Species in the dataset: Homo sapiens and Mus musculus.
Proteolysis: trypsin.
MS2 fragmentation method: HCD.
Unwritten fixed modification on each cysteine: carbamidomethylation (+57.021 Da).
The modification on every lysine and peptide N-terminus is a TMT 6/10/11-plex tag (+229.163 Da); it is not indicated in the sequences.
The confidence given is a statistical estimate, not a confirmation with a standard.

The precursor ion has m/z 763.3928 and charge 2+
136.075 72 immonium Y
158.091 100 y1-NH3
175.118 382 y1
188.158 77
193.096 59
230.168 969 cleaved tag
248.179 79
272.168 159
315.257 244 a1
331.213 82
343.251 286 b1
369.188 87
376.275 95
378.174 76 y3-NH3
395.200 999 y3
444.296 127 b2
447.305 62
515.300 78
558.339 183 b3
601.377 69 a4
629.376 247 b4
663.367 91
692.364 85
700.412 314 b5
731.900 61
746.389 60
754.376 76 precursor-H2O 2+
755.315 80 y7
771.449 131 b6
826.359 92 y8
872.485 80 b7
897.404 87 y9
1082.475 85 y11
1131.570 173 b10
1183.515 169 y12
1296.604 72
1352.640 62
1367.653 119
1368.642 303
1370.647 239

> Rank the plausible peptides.
LTNAAATSGDGYR
How sure: secure, 99%

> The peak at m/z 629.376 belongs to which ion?
The annotation at m/z 629.376 is b4, which stands for the first 4 residues (LTNA), charge 1+.

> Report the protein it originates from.
Prolyl 3-hydroxylase 1 (P3h1, Q3V1T4, Mus musculus), residues 492 to 504.

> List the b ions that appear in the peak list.
b1, b2, b3, b4, b5, b6, b7 and b10.

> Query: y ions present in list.
y1, y3, y7, y8, y9, y11 and y12.